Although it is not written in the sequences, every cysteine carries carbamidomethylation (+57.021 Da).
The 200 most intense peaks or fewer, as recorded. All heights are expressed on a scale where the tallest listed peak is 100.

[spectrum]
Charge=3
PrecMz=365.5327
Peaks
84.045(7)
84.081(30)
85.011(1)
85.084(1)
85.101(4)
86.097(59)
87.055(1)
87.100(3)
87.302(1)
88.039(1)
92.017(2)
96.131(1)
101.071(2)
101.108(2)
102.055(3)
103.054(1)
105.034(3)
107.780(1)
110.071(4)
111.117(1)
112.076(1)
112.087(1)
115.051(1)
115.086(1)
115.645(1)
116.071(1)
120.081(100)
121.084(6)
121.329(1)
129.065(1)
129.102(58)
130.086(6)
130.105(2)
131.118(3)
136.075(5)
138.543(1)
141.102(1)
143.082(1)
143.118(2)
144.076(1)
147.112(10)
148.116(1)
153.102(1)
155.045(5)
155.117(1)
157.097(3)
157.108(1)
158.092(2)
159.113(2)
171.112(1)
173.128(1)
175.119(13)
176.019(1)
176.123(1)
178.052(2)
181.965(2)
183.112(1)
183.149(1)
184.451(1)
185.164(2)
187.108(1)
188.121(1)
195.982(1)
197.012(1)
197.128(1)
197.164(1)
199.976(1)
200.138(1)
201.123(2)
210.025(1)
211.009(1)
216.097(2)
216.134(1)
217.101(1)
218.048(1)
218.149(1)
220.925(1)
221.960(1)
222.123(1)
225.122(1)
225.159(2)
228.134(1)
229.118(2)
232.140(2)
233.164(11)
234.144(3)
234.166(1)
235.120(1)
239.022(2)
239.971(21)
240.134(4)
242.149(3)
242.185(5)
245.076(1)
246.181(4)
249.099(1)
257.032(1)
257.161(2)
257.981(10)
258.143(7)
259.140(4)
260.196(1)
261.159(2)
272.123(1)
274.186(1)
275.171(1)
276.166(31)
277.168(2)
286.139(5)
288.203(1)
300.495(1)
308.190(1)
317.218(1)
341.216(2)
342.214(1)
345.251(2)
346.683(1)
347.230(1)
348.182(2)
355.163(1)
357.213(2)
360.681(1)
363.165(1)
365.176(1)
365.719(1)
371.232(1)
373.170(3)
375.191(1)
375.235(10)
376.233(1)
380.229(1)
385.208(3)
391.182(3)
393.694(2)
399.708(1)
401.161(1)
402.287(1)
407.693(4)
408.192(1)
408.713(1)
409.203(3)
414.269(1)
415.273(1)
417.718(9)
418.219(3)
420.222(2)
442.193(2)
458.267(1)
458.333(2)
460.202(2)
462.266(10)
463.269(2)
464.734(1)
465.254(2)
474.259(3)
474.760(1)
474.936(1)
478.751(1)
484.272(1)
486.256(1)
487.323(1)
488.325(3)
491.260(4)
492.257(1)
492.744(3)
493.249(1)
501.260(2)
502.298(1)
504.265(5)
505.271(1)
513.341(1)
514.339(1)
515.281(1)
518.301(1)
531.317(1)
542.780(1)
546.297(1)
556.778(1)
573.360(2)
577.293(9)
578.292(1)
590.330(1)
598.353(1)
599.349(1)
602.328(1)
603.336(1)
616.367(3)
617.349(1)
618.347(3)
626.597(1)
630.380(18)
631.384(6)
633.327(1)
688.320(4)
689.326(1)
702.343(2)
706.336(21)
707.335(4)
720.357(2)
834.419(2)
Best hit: FLKEDSVTR (99%)
Mods: none | Theoretical neutral mass: 1093.5768 Da | Error: -0.5 ppm | Cleavages seen: 8 of 8 | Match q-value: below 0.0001 | Neutral mass: 1093.576 Da
Peak labels:
- imm. E-H2O, 84.045
- imm. K-NH3, 84.081
- imm. K-NH3 13C, 85.084
- imm. L/I, 86.097
- imm. L/I 13C, 87.100
- imm. D, 88.039
- imm. K, 101.108
- imm. E, 102.055
- imm. R-NH3, 112.087
- imm. F, 120.081
- imm. F 13C, 121.084
- y1-H2O, 157.108
- y1-NH3, 158.092
- internal SV-CO, 159.113
- internal VT-CO, 173.128
- y1, 175.119
- y1 13C, 176.123
- internal VT-H2O, 183.112
- internal SV, 187.108
- y3++, 188.121
- internal VT, 201.123
- a2, 233.164
- a2 13C, 234.166
- internal KE-H2O, 240.134
- internal LK, 242.185
- internal ED, 245.076
- internal KE, 258.143
- y2-NH3, 259.140
- b2, 261.159
- y2, 276.166
- y2 13C, 277.168
- internal KED-H2O, 355.163
- b6++, 360.681
- internal KED, 373.170
- y3, 375.235
- y7-H2O++, 408.713
- y7-NH3++, 409.203
- y7++, 417.718
- y7++ 13C, 418.219
- internal KEDS, 460.202
- y4, 462.266
- y4 13C, 463.269
- y8-H2O++, 465.254
- y8++, 474.259
- y8++ 13C, 474.760
- internal LKED, 486.256
- b4, 518.301
- y5, 577.293
- y5 13C, 578.292
- b5, 633.327
- y6-H2O, 688.320
- y6-H2O 13C, 689.326
- b6-H2O, 702.343
- y6, 706.336
- y6 13C, 707.335
- b6, 720.357

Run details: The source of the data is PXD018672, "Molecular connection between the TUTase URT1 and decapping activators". Taxonomy: Arabidopsis thaliana. Enzymatic digestion was performed using trypsin.